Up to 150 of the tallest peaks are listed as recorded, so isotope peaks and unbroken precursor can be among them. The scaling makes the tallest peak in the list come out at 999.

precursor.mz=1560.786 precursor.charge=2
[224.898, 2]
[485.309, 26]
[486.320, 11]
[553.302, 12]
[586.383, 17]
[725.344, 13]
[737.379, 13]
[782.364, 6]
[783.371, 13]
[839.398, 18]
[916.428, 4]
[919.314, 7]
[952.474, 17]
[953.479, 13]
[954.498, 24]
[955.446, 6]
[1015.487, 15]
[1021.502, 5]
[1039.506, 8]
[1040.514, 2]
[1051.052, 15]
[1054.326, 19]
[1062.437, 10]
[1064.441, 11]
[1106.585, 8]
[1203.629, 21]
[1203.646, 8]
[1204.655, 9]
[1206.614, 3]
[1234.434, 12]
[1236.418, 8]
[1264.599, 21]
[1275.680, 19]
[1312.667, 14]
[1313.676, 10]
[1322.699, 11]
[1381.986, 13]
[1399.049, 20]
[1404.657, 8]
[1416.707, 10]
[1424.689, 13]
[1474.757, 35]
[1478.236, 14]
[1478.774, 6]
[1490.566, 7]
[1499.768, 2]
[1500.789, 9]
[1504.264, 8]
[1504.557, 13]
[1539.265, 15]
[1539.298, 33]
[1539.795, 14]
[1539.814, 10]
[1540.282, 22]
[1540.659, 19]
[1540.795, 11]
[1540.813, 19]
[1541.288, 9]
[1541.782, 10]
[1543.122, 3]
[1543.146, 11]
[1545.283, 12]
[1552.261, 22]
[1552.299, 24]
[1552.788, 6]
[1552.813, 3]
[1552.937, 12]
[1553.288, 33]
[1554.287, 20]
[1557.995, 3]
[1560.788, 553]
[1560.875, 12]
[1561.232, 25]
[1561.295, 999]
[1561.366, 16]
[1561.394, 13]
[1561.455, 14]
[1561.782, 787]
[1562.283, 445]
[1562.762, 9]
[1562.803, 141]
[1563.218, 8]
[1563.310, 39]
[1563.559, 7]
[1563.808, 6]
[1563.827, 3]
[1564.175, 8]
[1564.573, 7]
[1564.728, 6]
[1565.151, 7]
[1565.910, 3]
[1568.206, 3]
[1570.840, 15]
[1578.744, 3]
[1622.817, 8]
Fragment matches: y4 = 485.309, b9 = 782.364, b10 = 839.398, b11 = 952.474, b11 iso1 = 953.479, b12-H2O = 1021.502, b12 = 1039.506, b12 iso1 = 1040.514, y10 = 1106.585, y11 = 1203.646, y11 iso1 = 1204.655, b14 = 1264.599, b16-H2O = 1404.657, b30^2 = 1416.707, y14 = 1499.768, p-NH3^2 = 1552.261, p^2 = 1560.788, p^2 iso1 = 1561.295, y15 = 1570.840
Putative peptide: VASGPSPGEGISPQSAQAPQAPGDNHVVPVLR[Deamidated] (prob. 30%); else VASGPSPGEGISPQSAQAPQAPGDN[Deamidated]HVVPVLR (prob. 10%); else something else (prob. 60%)

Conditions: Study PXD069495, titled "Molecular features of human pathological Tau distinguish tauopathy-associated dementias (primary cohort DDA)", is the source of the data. The sample was sourced from Homo sapiens. Sample details: material: cerebral cortex; clinical group: Alzheimer disease; extract: sarkosyl-insoluble fraction. Cleaved with trypsin. Analysis was carried out on timsTOF Pro.